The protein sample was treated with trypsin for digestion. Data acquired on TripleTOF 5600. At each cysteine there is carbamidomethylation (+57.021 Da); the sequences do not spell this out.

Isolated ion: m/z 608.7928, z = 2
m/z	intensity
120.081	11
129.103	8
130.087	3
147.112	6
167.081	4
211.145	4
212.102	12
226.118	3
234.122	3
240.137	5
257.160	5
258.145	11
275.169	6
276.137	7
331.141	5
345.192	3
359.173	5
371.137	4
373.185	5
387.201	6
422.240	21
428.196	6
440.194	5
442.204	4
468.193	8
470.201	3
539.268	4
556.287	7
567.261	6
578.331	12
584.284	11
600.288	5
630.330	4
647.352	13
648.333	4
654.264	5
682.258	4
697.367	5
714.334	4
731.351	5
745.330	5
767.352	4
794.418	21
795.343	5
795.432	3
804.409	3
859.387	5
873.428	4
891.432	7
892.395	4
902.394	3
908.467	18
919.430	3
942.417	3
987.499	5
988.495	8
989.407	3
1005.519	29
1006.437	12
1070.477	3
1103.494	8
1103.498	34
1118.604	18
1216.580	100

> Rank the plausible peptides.
1) IPNFS(+79.97)GVFQK | 0.99

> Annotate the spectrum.
prec 1216.580
y9-H3PO4 1005.519
y7-H3PO4 794.418
y3 422.240
y8-H3PO4 908.467
y6-H3PO4 647.352
y5 578.331
y8 1006.437
F immonium 120.081
y2-NH3 258.145
y1-H2O 129.103
y9 1103.494
y1 147.112
y2 275.169
y2-H2O 257.160
b7 795.343
y6 745.330
internal PNF 359.173
prec-NH3++ 600.288
b7-H3PO4 697.367
y7 892.395
b2 211.145
a7 767.352
internal PNFS(+79.97)GV 682.258
y1-NH3 130.087
b9 1070.477
y8-NH3 989.407
b8 942.417

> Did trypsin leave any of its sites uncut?
None present.